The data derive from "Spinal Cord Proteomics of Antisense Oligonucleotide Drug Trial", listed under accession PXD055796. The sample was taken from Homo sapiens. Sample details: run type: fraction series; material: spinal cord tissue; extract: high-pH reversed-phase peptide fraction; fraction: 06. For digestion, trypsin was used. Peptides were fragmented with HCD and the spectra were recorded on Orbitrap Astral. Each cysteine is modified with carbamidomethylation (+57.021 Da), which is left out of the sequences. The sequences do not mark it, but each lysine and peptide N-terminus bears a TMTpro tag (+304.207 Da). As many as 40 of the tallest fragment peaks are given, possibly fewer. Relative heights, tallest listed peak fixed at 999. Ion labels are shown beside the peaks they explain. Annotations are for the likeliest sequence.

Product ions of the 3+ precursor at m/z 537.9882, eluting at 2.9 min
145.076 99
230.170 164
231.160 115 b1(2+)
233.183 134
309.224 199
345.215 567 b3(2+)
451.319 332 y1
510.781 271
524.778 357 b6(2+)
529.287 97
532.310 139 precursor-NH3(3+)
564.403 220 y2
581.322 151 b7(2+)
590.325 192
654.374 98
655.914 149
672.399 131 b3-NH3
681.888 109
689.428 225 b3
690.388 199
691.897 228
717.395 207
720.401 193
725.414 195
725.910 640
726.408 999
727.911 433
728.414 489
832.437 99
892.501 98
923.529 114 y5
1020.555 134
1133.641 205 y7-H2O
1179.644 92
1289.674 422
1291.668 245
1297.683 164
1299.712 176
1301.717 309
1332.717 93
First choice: RDLETEIK, 80%; or none of these, 20%
Precursor neutral mass: 1610.943 Da